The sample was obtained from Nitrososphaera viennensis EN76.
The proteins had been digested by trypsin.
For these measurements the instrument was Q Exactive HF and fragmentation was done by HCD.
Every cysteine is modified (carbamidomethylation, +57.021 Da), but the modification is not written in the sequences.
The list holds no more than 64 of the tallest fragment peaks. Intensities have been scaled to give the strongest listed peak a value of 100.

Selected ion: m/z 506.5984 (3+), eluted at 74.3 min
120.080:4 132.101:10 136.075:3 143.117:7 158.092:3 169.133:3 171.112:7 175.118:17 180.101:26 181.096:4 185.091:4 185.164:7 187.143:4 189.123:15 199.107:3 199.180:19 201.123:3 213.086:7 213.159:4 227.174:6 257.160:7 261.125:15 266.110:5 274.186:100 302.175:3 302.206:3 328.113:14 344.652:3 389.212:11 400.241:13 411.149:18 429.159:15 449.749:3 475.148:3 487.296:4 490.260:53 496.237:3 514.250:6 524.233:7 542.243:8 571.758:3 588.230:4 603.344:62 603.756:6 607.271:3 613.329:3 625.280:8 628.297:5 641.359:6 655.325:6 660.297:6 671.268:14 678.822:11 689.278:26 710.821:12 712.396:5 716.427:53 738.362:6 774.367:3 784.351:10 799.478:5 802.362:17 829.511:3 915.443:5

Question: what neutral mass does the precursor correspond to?
Neutral mass: 1516.773 Da; formula: (m/z − 1.00728) × 3.

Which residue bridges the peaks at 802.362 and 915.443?
Peak-to-peak difference 113.081; matches leucine or isoleucine (L/I), residue mass 113.084.

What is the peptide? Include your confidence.
LM[Oxidation]PDDTILITDVR
Est. probability: 99%

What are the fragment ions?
{"y1-NH3": 158.092, "y1": 175.118, "int PD-CO": 185.091, "int IL-CO": 199.180, "int PD": 213.086, "int IL": 227.174, "y2-NH3": 257.160, "b2": 261.125, "y2": 274.186, "y5^2": 302.175, "int PDD": 328.113, "y3": 389.212, "int PDDT": 429.159, "int M[Oxidation]PDD": 475.148, "y4": 490.260, "b5-CH4SO": 524.233, "int PDDTI": 542.243, "b5": 588.230, "y5": 603.344, "b6-CH4SO": 625.280, "int PDDTIL": 655.325, "b6-H2O": 671.268, "b6": 689.278, "y6": 716.427, "b7-CH4SO": 738.362, "a7": 774.367, "b7-H2O": 784.351, "b7": 802.362, "y7": 829.511, "b8": 915.443}